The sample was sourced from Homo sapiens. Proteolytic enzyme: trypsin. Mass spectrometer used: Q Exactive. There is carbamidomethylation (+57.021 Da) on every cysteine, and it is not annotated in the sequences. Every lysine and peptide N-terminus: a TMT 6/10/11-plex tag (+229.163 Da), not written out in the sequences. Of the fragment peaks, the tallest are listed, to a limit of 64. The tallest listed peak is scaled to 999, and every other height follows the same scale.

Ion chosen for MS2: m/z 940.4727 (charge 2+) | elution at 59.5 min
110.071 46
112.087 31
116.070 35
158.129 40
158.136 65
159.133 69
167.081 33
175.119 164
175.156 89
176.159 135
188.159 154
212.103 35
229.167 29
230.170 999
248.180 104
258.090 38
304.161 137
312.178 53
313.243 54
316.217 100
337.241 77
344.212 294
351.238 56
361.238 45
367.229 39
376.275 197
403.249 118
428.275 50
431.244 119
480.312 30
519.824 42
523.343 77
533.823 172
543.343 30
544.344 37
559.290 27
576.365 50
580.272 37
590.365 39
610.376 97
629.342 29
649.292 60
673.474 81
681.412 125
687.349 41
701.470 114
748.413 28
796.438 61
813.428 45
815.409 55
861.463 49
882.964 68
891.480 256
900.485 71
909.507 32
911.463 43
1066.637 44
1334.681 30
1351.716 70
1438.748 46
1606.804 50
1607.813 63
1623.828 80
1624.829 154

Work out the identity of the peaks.
  175.119 y1
  304.161 y2
  580.272 y4
  344.212 b1
  431.244 b2
  629.342 b4
  649.292 y5-H3PO4
  1351.716 y9-H3PO4
  1438.748 y10-H3PO4
  316.217 a1
  403.249 a2
  891.480 parent-H3PO4++
  112.087 imm. R-NH3
  230.170 whole tag

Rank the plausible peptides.
1) NSPTFKS[Phospho]FEER (confident)

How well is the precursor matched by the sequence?
Compared with the calculated m/z (940.4714), the error amounts to +1.4 ppm.

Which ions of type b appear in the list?
b1, b2 and b4.

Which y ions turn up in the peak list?
y1, y2 and y4.